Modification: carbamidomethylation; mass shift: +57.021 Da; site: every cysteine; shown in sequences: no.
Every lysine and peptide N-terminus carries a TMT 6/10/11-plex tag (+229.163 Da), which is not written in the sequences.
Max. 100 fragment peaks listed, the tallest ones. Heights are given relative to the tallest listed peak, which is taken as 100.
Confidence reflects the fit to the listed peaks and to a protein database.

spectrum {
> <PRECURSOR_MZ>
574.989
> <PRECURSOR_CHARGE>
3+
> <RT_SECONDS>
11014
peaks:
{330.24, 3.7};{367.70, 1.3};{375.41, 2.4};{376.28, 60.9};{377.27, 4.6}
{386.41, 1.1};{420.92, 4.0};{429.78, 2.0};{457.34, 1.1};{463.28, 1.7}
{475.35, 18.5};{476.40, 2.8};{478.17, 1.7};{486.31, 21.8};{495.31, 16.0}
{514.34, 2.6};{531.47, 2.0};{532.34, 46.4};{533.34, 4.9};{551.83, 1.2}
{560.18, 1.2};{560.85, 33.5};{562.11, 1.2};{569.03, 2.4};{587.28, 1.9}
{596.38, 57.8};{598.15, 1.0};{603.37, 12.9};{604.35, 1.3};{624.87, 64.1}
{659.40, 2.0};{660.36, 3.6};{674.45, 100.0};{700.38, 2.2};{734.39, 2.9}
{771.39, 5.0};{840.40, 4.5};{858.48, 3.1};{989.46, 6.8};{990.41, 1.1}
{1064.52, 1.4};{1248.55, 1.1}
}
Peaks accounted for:
376.28 → y1 +K
475.35 → y2 +V
532.34 → y3 +G
603.37 → y4 +A
734.39 → y5 +M
587.28 → b3 +DEL
700.38 → b4 +L
771.39 → b5 +A
858.48 → b6 +S
429.78 → b6²⁺
989.46 → b7 +M
495.31 → b7²⁺
560.85 → b8²⁺ +M
596.38 → b9²⁺ +A
1248.55 → b10 +G
624.87 → b10²⁺
674.45 → b11²⁺ +V
514.34 → y3-H2O
840.40 → b6-H2O
420.92 → b6-H2O²⁺
486.31 → b7-H2O²⁺
377.27 → y1 iso1
476.40 → y2 iso1
533.34 → y3 iso1
604.35 → y4 iso1
990.41 → b7 iso1
Top hit: DELLASMMAGVK (confidence 99%)
Formula: C69[13C]8H133N15[15N]2O22S2 | Calculated monoisotopic mass: 1721.9462 Da | Matched intensity: 94% | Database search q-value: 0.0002 | Protein's organism: Homo sapiens | Precursor neutral mass: 1721.945 Da | Residues whose order the peaks leave open: D1-L3

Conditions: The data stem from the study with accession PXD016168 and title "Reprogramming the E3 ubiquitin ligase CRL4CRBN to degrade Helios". The sample was taken from Homo sapiens. Recorded for this sample: run type: fraction series; strain: Jurkat; material: cells; health: T-cell acute lymphoblastic leukemia cell line; time: 4 hours; tmt channels: vehicle (DMSO) x3, ALV1 1 µM, ALV2 1 µM; fraction: 4. Proteins were subjected to digestion with trypsin. Fragmentation: CID; instrument: Orbitrap Fusion Lumos. Fragment tolerance: 0.5 m/z.